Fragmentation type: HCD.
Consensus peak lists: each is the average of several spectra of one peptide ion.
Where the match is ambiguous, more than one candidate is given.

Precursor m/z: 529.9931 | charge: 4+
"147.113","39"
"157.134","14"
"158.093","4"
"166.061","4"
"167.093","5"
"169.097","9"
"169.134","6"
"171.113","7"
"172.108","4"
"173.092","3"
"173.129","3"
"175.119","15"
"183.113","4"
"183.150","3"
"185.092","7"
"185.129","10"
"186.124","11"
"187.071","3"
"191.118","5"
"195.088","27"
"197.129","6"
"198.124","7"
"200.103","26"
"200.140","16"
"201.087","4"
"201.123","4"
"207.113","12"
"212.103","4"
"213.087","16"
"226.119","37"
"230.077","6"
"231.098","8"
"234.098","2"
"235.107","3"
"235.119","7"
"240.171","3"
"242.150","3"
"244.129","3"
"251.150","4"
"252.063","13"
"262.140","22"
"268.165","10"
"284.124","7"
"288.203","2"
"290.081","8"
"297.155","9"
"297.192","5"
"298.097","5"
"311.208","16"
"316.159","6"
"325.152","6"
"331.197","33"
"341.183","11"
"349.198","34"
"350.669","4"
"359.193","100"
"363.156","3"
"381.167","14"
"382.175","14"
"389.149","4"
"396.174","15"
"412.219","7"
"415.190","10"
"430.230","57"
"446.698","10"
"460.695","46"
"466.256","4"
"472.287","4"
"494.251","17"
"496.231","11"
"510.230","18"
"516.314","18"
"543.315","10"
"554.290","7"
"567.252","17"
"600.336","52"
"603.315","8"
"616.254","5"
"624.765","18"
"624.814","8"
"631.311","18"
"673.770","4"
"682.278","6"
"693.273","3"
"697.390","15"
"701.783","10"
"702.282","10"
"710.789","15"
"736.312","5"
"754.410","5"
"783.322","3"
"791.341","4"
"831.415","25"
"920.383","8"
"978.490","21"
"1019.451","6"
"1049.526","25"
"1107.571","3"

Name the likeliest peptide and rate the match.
{"HGWLHC[+57.0215]EVNDDGPGIAPDK": "99%"}

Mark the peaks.
ion	m/z
y3+	359.193
y4+	430.230
y6+	600.336
b7++	460.695
y1+	147.113
y7++	349.198
b2+	195.088
y2+	262.140
b10++	624.765
b5+	631.311
b8++	510.230
b9++	567.252
b4+	494.251
int. PD	213.087
y7+	697.390
b12++	710.789
b6++	396.174
int. IA-CO	157.134
b3+	381.167
y3-H2O+	341.183
b12-NH3++	702.282
y5+	543.315
int. PGI	268.165
b12-H2O++	701.783
int. IA	185.129
int. AP	169.097
a5+	603.315
int. C[+57.0215]E	290.081
b7+	920.383
int. GI	171.113
int. APD	284.124
int. PD-CO	185.092
y4-H2O+	412.219
b11++	682.278
b5++	316.159
int. ND	230.077
b8+	1019.451
y8+	754.410
b10-NH3++	616.254
a2+	167.093
int. HC[+57.0215]	298.097
int. C[+57.0215]EV	389.149
b6+	791.341
int. GPG	212.103
a4+	466.256
int. LH	251.150
b11-NH3++	673.770
y2-H2O+	244.129
b3-H2O+	363.156
int. GIA	242.150